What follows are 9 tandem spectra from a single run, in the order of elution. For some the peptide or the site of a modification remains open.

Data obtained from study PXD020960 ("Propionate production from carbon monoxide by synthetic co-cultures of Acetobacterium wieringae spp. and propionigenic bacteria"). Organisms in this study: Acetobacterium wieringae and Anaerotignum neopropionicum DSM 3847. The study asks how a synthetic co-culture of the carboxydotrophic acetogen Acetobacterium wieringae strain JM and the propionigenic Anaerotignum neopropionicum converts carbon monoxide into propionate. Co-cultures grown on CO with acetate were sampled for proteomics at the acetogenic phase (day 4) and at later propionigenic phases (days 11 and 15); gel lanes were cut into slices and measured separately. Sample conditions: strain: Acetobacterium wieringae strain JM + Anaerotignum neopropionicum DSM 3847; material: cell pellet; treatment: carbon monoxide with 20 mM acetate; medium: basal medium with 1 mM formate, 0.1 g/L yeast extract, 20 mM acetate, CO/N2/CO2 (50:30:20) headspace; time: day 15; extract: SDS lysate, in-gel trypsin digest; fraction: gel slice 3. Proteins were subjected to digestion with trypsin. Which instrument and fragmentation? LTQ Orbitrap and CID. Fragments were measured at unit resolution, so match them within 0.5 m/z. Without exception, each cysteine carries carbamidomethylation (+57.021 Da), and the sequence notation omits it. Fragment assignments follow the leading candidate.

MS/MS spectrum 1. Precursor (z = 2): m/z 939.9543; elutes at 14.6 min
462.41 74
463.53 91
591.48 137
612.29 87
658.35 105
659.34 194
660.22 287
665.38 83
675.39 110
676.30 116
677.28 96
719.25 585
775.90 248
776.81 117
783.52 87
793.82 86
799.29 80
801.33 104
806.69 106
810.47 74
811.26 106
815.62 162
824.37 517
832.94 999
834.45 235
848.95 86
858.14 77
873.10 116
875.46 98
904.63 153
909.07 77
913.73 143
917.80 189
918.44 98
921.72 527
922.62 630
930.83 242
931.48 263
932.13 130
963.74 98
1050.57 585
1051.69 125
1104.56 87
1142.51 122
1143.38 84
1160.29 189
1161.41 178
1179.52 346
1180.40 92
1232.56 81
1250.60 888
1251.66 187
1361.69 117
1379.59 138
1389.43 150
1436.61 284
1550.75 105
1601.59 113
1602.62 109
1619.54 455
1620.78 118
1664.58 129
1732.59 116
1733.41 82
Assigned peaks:
* 591.48 = y5
* 719.25 = y6
* 834.45 = y7
* 1050.57 = y9
* 1179.52 = y10
* 1250.60 = y11
* 1379.59 = y12
* 1436.61 = y13
* 1550.75 = y14
* 775.90 = y14 2+
* 1664.58 = y15
* 832.94 = y15 2+
* 1160.29 = b11
* 1389.43 = b13
* 1619.54 = b15
* 810.47 = b15 2+
* 1732.59 = b16
* 1232.56 = y11-H2O
* 612.29 = b6-NH3
* 811.26 = b8-H2O
* 1142.51 = b11-H2O
* 1601.59 = b15-H2O
* 930.83 = p-H2O 2+
* 1051.69 = y9 isotope
* 1180.40 = y10 isotope
* 1251.66 = y11 isotope
* 1733.41 = b16 isotope
Likeliest peptide: TINNGEAESEDKTTEIK
Confidence: high, 99%

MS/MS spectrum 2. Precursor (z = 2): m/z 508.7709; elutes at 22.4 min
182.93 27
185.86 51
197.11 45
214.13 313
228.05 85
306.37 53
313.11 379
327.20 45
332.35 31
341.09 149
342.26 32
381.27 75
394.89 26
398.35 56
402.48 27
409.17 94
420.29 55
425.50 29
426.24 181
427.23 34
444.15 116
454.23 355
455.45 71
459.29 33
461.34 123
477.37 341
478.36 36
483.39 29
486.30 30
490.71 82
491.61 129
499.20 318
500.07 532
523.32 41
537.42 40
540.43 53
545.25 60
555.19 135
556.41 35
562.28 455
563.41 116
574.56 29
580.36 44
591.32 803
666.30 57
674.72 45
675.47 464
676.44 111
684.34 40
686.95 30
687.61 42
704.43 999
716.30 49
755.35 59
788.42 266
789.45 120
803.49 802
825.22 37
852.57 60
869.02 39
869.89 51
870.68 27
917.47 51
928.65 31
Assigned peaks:
* 420.29 = y3
* 477.37 = y4
* 591.32 = y5
* 704.43 = y6
* 803.49 = y7
* 917.47 = y8
* 214.13 = b2
* 313.11 = b3
* 426.24 = b4
* 540.43 = b5
* 197.11 = b2-NH3
* 523.32 = b5-NH3
* 580.36 = b6-NH3
* 398.35 = a4
* 500.07 = p-H2O 2+
* 427.23 = b4 isotope
* 478.36 = y4 isotope
Likeliest peptide: VNVLNGNMR
Confidence: high, 99%

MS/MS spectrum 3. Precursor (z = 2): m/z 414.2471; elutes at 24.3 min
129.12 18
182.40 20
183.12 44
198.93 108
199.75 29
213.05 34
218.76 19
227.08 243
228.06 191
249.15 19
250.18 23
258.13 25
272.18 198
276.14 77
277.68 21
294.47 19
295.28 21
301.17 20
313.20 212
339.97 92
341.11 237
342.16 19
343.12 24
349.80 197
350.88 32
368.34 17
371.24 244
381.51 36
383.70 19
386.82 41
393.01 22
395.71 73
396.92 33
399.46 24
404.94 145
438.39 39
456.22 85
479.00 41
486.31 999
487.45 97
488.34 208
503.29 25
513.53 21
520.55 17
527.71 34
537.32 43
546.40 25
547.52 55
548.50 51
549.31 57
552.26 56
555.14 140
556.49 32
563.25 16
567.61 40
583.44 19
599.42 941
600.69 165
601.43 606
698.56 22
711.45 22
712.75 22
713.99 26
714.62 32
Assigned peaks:
* 272.18 = y2
* 371.24 = y3
* 486.31 = y4
* 599.42 = y5
* 349.80 = y6 2+
* 341.11 = b4
* 456.22 = b5
* 555.14 = b6
* 537.32 = b6-H2O
* 313.20 = a4
* 404.94 = p-H2O 2+
* 487.45 = y4 isotope
Likeliest peptide: AGVLDVPR with an M+1 precursor
Confidence: high, 99%

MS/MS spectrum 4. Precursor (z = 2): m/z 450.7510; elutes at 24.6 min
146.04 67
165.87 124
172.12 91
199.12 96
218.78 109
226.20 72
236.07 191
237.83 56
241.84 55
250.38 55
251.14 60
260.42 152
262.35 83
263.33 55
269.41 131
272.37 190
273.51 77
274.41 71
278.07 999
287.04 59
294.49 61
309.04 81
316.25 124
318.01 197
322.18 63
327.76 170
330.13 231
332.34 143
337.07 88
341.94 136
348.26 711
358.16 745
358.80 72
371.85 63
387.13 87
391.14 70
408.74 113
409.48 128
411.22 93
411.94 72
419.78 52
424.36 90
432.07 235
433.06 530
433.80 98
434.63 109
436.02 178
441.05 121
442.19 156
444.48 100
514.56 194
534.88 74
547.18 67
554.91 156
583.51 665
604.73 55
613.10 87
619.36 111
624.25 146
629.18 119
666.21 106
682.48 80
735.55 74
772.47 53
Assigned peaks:
* 272.37 = y2
* 583.51 = y5
* 682.48 = y6
* 341.94 = y6 2+
* 514.56 = b5
* 442.19 = p-H2O 2+
Likeliest peptide: AFVPVDPR
Confidence: fairly high, 85%

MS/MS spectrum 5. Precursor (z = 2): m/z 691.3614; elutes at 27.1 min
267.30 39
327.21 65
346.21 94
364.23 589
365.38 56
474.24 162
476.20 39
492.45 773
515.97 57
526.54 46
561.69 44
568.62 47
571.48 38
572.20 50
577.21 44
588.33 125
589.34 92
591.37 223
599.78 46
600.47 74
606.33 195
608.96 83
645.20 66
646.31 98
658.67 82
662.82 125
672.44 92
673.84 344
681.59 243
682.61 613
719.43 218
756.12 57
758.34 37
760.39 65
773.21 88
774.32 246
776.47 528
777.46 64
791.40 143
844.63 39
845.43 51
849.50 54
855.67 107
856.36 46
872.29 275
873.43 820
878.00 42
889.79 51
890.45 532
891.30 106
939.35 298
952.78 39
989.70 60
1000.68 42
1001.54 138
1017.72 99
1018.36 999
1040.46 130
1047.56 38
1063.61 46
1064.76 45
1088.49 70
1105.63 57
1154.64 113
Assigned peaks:
* 267.30 = y2
* 364.23 = y3
* 492.45 = y4
* 591.37 = y5
* 719.43 = y7
* 776.47 = y8
* 1040.46 = y10
* 1154.64 = y11
* 606.33 = b5
* 791.40 = b8
* 890.45 = b9
* 608.96 = b12 2+
* 346.21 = y3-H2O
* 474.24 = y4-H2O
* 588.33 = b5-H2O
* 646.31 = b6-NH3
* 774.32 = b8-NH3
* 873.43 = b9-NH3
* 1000.68 = b10-H2O
* 1001.54 = b10-NH3
* 682.61 = p-H2O 2+
* 365.38 = y3 isotope
* 777.46 = y8 isotope
* 891.30 = b9 isotope
Likeliest peptide: INNTYGGAVKPTF
Confidence: high, 99%

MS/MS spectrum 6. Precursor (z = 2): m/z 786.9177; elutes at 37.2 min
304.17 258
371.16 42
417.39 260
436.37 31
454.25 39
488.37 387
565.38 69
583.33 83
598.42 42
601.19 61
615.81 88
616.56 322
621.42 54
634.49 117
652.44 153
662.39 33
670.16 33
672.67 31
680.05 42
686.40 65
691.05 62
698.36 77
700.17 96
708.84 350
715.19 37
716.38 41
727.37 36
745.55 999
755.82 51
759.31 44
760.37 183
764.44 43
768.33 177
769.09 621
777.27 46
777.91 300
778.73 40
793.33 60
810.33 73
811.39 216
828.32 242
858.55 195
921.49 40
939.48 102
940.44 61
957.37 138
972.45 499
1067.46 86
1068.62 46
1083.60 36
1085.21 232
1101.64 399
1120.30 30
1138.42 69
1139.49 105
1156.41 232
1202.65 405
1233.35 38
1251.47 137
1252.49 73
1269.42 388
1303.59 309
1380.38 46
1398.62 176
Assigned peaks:
* 304.17 = y2
* 417.39 = y3
* 488.37 = y4
* 616.56 = y5
* 745.55 = y6
* 858.55 = y7
* 972.45 = y8
* 1101.64 = y9
* 1202.65 = y10
* 1303.59 = y11
* 652.44 = y11 2+
* 708.84 = y12 2+
* 371.16 = b4
* 601.19 = b6
* 715.19 = b7
* 828.32 = b8
* 957.37 = b9
* 1156.41 = b11
* 1269.42 = b12
* 1398.62 = b13
* 598.42 = y5-H2O
* 727.37 = y6-H2O
* 1083.60 = y9-H2O
* 454.25 = b5-H2O
* 583.33 = b6-H2O
* 698.36 = b7-NH3
* 810.33 = b8-H2O
* 811.39 = b8-NH3
* 939.48 = b9-H2O
* 1067.46 = b10-H2O
* 1138.42 = b11-H2O
* 1139.49 = b11-NH3
* 1251.47 = b12-H2O
* 777.91 = p-H2O 2+
Likeliest peptide: GVLTTENIEQAIER
Confidence: high, 99%

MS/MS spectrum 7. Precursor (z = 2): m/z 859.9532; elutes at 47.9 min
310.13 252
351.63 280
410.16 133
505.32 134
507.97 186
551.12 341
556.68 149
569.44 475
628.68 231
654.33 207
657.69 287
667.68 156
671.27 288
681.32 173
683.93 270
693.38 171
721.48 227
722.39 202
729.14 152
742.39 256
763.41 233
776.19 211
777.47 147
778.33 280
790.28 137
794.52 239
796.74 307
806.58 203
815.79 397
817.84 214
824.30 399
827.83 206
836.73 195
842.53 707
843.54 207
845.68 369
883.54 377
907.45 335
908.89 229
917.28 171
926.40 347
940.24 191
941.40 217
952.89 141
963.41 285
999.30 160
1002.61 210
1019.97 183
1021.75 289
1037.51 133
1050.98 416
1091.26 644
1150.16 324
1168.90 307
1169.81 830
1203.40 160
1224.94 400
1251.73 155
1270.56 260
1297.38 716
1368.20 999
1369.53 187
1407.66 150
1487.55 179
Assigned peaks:
* 551.12 = y5
* 721.48 = y7
* 907.45 = y9
* 1091.26 = y11
* 883.54 = b10
* 777.47 = b17 2+
* 1002.61 = y10-H2O
* 681.32 = b8-H2O
* 794.52 = b9-H2O
* 1407.66 = b16-H2O
* 671.27 = a8
Likeliest peptide: GGLVDSVALADAVEAGKF
Confidence: low, 60%

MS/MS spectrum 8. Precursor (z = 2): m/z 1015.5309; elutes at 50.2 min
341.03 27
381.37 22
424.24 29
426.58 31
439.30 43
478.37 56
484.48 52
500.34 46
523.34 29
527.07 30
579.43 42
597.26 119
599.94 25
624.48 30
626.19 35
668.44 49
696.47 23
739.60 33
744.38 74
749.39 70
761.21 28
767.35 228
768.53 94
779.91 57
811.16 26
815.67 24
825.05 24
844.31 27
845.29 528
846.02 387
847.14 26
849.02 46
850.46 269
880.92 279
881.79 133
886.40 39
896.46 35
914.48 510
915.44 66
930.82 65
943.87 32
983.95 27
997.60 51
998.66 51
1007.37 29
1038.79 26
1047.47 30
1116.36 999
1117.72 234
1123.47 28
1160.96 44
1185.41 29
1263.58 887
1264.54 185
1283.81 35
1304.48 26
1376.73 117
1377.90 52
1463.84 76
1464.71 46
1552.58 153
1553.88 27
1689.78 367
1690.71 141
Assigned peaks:
* 478.37 = y4
* 761.21 = y7
* 1116.36 = y10
* 1263.58 = y11
* 1376.73 = y12
* 1463.84 = y13
* 1689.78 = y15
* 845.29 = y15 2+
* 880.92 = y16 2+
* 341.03 = b4
* 767.35 = b8
* 914.48 = b9
* 1552.58 = b15
* 744.38 = y7-NH3
* 749.39 = b8-H2O
* 896.46 = b9-H2O
* 626.19 = a7
* 768.53 = b8 isotope
* 915.44 = b9 isotope
* 1264.54 = y11 isotope
* 1377.90 = y12 isotope
* 1464.71 = y13 isotope
* 1690.71 = y15 isotope
Likeliest peptide: VAVAPESLFPEEALVAEMK
Confidence: high, 99%

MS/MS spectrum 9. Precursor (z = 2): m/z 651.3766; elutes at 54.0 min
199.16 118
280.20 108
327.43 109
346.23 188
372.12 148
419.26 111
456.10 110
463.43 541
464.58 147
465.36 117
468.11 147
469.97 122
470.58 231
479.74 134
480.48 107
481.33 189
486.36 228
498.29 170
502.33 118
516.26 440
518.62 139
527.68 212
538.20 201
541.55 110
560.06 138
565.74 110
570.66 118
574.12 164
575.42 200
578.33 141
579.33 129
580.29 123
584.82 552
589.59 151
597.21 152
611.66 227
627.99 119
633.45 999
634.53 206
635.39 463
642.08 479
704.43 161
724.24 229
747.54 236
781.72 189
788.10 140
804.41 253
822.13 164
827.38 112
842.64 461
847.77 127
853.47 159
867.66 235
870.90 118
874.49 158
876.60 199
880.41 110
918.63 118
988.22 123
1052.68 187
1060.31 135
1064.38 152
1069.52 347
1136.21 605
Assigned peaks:
* 578.33 = y5
* 804.41 = y7
* 498.29 = b5
* 724.24 = b7
* 853.47 = b8
* 642.08 = p-H2O 2+
Likeliest peptide: IDGLVIIEPSVF
Confidence: very low, 25%